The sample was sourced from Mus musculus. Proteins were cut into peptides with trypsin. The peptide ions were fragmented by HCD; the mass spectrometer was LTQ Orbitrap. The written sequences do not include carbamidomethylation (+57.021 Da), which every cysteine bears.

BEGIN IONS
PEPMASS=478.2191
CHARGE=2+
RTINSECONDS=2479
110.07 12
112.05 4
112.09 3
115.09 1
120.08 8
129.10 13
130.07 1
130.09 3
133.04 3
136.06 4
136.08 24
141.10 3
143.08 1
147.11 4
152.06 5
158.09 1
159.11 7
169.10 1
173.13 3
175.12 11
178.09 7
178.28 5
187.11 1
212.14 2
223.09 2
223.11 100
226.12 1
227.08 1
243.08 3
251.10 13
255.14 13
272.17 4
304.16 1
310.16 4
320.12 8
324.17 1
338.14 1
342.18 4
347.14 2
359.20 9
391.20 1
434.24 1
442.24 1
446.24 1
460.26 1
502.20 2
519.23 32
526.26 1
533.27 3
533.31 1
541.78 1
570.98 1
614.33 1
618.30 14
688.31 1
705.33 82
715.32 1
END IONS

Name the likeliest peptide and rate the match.
SYSVCSPR
Conf.: very strong

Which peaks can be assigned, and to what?
175.12 y1+
272.17 y2+
359.20 y3+
519.23 y4+
618.30 y5+
705.33 y6+
251.10 b2+
338.14 b3+
158.09 y1-NH3+
255.14 y2-NH3+
342.18 y3-NH3+
502.20 y4-NH3+
688.31 y6-NH3+
320.12 b3-H2O+
223.11 a2+
159.11 internal SV-CO
169.10 internal SV-H2O
187.11 internal SV
347.14 internal SVC
112.09 immonium R-NH3
133.04 immonium C(cam)
136.08 immonium Y

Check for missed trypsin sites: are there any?
Missed cleavages: none.

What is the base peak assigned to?
m/z 223.11 is assigned as a2+, that is, the first 2 residues (SY), charge 1+, minus CO.